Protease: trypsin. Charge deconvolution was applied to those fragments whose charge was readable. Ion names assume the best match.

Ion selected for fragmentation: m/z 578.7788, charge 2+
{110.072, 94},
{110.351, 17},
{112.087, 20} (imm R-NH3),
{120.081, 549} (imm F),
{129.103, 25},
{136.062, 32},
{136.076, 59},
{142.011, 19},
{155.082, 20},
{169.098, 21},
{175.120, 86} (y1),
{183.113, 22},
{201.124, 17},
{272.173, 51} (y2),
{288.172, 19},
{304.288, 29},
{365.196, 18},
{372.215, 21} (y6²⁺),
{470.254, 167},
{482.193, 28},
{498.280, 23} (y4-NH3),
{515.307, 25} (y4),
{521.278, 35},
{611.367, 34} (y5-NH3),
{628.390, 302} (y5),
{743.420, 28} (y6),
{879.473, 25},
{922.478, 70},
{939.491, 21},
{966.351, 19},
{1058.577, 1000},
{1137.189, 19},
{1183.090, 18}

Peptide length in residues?
9 residues.

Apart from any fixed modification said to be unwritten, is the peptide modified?
The answer is yes: phosphorylation on S2.

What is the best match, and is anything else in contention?
FS(ph)VDLSRPR, probability 0.99

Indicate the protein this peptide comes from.
Uncharacterized protein (A0A913YC05), residues 109 to 117.

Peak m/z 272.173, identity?
m/z 272.173 is labelled y2, which refers to the last 2 residues (PR), charge 1+.